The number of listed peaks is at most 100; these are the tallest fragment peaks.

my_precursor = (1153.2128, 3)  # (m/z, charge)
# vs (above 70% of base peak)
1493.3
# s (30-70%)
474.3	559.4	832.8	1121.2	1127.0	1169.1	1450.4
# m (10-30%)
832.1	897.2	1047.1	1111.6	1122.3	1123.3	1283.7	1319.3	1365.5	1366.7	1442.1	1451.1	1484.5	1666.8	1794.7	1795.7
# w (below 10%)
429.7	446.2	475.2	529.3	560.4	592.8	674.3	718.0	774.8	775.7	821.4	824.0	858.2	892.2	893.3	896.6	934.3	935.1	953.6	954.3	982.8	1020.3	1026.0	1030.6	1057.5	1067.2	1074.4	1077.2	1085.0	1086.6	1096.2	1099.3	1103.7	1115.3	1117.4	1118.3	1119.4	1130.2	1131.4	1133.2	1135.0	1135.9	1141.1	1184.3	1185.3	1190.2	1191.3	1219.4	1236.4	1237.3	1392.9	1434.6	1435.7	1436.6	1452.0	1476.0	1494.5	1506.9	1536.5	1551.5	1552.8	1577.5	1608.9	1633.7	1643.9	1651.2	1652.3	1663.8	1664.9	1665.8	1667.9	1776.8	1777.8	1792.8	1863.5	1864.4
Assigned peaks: y5 = 559.4, y6 = 674.3, y7 = 821.4, y8 = 892.2, y9 = 1020.3, y10 = 1121.2, y11 = 1236.4, y12 = 1365.5, y13 = 1494.5, y14 = 1551.5, y16 = 1665.8, y17 = 1794.7, b2 = 474.3, b5 = 858.2, b10 = 1434.6, b12 = 1663.8, b13 = 1792.8, b17(2+) = 1047.1, b18(2+) = 1111.6, b19(2+) = 1169.1, b21(2+) = 1283.7, b22(2+) = 1319.3, b24(2+) = 1450.4, b2 iso1 = 475.2, y5 iso1 = 560.4, y8 iso1 = 893.3, y10 iso1 = 1122.3, y11 iso1 = 1237.3, y12 iso1 = 1366.7, b10 iso1 = 1435.7, b12 iso1 = 1664.9, y16 iso1 = 1666.8, y17 iso1 = 1795.7
Peptide call: [TMT6plex]-EDIRDNIVSYNDEGGGEEDTQAFDIGTLR 99%
PTMs: a TMT 6/10/11-plex tag on the N-terminus
Elemental formula: C142[13C]4H226N39[15N]O57
Precursor mass error: +1.3 ppm
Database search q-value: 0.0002
Neutral mass: 3456.617 Da
Residues the ladder does not order: E1-D2, I3-D5, N6-Y10, N11-D12, I25-R29

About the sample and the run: The sample comes from Homo sapiens. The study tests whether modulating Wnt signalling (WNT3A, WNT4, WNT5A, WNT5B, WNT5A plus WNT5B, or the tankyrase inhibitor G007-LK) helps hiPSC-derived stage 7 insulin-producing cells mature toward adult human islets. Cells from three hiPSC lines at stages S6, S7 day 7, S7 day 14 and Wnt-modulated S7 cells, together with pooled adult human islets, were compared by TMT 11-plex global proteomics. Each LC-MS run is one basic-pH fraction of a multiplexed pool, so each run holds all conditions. Proteins were cut into peptides with trypsin. Fragmentation by CID; spectra measured on Orbitrap Fusion. Fragment masses are of low resolution, good to about 0.5 m/z.